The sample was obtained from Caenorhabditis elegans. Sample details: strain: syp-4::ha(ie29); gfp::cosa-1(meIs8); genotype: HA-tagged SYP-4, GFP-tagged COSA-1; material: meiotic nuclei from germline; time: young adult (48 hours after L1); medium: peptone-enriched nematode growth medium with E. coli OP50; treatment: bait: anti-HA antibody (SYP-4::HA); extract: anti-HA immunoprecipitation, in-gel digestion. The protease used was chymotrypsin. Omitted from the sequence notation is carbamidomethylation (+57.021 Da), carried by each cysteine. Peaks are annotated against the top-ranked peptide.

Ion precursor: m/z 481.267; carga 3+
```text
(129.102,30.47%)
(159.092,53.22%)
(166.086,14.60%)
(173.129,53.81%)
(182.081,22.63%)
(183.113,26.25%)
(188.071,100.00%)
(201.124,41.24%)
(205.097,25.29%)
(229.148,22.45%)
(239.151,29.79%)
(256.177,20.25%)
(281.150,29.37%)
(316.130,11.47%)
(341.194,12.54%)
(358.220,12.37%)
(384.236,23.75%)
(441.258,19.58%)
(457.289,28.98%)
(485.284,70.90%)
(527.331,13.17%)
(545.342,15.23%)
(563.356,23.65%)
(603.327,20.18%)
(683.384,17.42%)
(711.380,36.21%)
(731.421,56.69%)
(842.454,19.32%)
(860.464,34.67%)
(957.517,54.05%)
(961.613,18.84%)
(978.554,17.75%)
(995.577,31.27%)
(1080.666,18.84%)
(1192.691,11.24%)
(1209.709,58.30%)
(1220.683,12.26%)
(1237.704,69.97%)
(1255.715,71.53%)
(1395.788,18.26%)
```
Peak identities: 205.097 y1 +W | 603.327 y4 +RLE | 731.421 y5 +K | 860.464 y6 +E | 957.517 y7 +P | 256.177 b2 +VR | 384.236 b3 +Q | 485.284 b4 +T | 711.380 b6 +PE | 995.577 b8 +KR | 1237.704 b10 +LE | 316.130 y2-H2O | 842.454 y6-H2O | 239.151 b2-NH3 | 978.554 b8-NH3 | 1220.683 b10-NH3 | 457.289 a4 | 683.384 a6 | 1209.709 a10 | 527.331 int(EKRL) | 159.092 W immonium
Proposed peptide: VRQTPEKRLEW
Chance of being right: 99%
Close rivals: none
Theoretical neutral mass: 1440.7837 Da
Cleavages seen: 8 of 10
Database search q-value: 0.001
Neutral mass: 1440.779 Da